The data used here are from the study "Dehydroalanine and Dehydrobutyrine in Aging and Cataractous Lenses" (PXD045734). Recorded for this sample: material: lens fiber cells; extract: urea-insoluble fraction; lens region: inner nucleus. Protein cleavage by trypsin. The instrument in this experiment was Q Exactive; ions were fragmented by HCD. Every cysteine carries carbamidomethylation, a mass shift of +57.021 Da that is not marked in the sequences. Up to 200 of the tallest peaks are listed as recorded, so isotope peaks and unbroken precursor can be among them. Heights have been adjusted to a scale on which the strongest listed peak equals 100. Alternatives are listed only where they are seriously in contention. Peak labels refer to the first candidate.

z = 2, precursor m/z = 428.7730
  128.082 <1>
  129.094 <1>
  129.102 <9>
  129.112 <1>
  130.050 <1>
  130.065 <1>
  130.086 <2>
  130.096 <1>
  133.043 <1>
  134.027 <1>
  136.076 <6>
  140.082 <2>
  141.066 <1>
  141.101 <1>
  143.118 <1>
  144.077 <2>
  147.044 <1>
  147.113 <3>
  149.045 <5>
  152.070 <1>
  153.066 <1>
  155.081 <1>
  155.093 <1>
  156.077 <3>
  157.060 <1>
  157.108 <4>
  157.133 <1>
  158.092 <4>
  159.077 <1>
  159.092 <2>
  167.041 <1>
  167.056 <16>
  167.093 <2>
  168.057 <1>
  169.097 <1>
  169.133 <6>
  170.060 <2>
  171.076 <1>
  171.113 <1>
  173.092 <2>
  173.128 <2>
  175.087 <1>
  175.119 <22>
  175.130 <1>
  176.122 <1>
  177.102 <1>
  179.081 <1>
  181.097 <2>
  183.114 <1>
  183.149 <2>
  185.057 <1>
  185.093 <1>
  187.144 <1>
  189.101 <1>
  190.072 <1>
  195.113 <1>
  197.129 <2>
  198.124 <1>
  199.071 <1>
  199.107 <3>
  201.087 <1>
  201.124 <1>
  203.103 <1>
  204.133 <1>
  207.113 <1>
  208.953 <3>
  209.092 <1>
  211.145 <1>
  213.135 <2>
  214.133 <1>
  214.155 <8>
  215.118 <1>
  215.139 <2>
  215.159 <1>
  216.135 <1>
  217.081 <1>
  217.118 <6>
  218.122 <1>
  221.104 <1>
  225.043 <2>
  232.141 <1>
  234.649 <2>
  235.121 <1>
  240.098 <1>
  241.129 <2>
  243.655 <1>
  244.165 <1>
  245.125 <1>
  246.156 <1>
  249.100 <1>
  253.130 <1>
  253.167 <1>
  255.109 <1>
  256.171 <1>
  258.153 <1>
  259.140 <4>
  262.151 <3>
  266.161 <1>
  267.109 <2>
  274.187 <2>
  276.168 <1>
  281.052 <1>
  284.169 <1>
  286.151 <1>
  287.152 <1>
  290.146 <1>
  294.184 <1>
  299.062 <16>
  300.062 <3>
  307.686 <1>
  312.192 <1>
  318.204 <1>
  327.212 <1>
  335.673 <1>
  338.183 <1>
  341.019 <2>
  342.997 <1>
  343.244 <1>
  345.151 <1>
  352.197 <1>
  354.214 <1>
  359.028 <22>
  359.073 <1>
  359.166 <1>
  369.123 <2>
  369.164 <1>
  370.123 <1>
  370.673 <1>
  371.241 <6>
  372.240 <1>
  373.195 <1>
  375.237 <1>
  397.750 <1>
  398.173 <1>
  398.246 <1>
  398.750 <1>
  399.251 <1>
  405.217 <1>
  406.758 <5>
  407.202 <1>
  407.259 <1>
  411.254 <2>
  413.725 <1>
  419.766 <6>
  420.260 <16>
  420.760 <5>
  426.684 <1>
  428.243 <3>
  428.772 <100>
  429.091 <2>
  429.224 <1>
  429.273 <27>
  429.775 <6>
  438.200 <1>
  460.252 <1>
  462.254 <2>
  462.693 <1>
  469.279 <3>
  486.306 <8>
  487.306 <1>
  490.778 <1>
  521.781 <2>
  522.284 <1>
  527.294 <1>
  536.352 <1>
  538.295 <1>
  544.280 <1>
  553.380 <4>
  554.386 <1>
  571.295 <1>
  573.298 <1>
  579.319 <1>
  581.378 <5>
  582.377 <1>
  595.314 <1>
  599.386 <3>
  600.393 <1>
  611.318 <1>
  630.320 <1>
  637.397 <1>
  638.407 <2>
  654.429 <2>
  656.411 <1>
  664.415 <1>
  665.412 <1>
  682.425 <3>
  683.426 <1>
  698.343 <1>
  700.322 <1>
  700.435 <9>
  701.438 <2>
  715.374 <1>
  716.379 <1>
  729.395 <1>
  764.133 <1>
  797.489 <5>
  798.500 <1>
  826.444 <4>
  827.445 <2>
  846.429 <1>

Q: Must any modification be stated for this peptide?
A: None to report.

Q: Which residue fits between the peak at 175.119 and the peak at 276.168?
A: gap=101.049; residue=threonine (T); residue mass=101.048

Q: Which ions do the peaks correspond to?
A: 428.77 is precursor++, 429.27 is precursor++ isotope, 175.12 is y1, 420.26 is precursor-NH3++, 700.44 is y6, 486.31 is y4, 429.78 is precursor++ 2nd isotope, 371.24 is b3, 419.77 is precursor-H2O++, 420.76 is precursor-NH3++ isotope, 581.38 is b5, 158.09 is y1-NH3, 157.11 is y1-H2O, 553.38 is a5, 259.14 is y2-NH3, 599.39 is y5, 469.28 is y4-NH3, 682.43 is b6, 654.43 is a6, 234.65 is b4++, 241.13 is b2-NH3, 701.44 is y6 isotope, 664.42 is b6-H2O, 582.38 is b5 isotope, 487.31 is y4 isotope, 276.17 is y2, 683.43 is b6 isotope, 258.15 is b2, 176.12 is y1 isotope, 312.19 is int(TIP), 554.39 is a5 isotope, 354.21 is b3-NH3, 343.24 is a3, 243.66 is y4++, 294.18 is int(TIP-H2O), 129.11 is a1, 600.39 is y5 isotope

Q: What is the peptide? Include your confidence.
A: RTIPITR
Confidence in the match: 0.99

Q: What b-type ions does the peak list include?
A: b2, b3, b4, b5 and b6.

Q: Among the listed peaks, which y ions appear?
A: y1, y2, y4, y5 and y6.